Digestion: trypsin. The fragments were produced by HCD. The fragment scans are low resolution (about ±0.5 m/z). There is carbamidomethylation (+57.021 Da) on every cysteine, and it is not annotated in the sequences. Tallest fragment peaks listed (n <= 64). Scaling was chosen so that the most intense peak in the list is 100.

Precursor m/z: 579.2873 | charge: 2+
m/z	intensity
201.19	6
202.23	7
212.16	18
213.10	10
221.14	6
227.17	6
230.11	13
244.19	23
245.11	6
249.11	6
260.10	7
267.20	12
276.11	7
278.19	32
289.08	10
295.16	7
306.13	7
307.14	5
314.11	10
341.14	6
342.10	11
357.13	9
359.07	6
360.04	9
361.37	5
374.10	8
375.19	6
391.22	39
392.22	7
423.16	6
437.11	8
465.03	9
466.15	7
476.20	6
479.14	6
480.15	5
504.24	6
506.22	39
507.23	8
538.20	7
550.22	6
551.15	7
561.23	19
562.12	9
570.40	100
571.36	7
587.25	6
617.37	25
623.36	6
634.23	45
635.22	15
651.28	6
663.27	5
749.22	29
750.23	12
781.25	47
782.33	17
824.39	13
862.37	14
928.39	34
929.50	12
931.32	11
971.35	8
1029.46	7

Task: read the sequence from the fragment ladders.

Precursor m/z 579.2873 at 2+ works out to 1156.560 Da neutral mass.

y ions: C-terminus first, starting mass water plus a proton (19.018):
y2 278.19: +259.17 = a gap that could be C(+57.02) + V, or K/Q + M
y3 391.22: +113.03 = L/I
y4 506.22: +115.00 = D
y5 634.23: +128.01 = K/Q
y6 781.25: +147.02 = F
y7 928.39: +147.14 = F
y8 1029.46: +101.07 = T
From the final y ion to the full peptide (MH+): 128.11 = K/Q

What the steps support is (K/Q)TFF(K/Q)DL<gap 259.17>; they leave the rest open. L stands for leucine or isoleucine, which have the same mass.

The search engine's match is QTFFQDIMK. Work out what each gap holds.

Gap 259.17 -> MK (259.135)
Whole peptide: calculated 1156.559 Da, measured 1156.560.

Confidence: 99%
Fragment matches: 212.16 b2-H2O, 230.11 b2, 260.10 y2-H2O, 278.19 y2, 359.07 b3-H2O, 360.04 b3-NH3, 374.10 y3-NH3, 391.22 y3, 392.22 y3 M+1, 465.03 y7++, 506.22 y4, 570.40 precursor-H2O++, 634.23 y5, 749.22 b6-H2O, 781.25 y6, 782.33 y6 M+1, 862.37 b7-H2O, 928.39 y7, 929.50 y7 M+1, 1029.46 y8